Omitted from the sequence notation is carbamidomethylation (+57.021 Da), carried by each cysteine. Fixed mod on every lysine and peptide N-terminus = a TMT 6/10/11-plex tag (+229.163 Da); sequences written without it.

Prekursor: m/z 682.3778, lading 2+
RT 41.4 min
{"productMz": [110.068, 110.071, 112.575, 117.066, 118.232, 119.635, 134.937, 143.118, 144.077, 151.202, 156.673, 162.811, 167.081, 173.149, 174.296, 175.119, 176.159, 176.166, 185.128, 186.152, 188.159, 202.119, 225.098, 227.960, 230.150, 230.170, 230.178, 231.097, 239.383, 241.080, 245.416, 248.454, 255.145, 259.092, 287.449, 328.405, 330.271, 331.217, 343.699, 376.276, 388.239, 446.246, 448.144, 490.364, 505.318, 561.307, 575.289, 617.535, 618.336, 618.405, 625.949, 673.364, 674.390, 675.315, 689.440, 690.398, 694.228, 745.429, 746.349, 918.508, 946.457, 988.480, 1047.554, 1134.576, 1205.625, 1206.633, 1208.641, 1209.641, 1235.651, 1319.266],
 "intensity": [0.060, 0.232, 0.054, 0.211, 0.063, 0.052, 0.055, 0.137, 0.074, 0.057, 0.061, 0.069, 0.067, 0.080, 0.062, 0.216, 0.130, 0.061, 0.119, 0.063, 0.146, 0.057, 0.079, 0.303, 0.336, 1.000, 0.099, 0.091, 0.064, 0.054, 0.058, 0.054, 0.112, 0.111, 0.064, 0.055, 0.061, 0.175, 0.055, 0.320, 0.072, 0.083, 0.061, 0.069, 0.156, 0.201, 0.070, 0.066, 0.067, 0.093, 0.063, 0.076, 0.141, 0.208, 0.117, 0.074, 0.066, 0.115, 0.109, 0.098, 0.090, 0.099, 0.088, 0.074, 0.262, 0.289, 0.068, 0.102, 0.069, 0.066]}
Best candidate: SEGGDALEK
Est. probability: 99%
Other candidates: nothing close
Theoretical neutral mass: 1362.7397 Da; Matched intensity: 28%; Bond coverage: 6 of 8; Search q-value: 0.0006; Residues the ladder does not order: G3-D5
Ion assignments: y(1) (376.276); y(2) (505.318); y(3) (618.405); y(4) (689.440); y(7) (918.508); y(8) (1047.554); b(2) (446.246); b(5) (675.315); b(6) (746.349); b(8) (988.480); tag ion (230.170)

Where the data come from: The sample is from Drosophila melanogaster. Recorded for this sample: material: embryos; time: 18-24 h after egg laying; extract: anti-HA immunoprecipitation; mixed conditions: BRWD3-HA IP and Oregon-R control IP, 3 replicates each. Enzymatic digestion was performed using trypsin. Instrument: Orbitrap Fusion (fragmentation by HCD).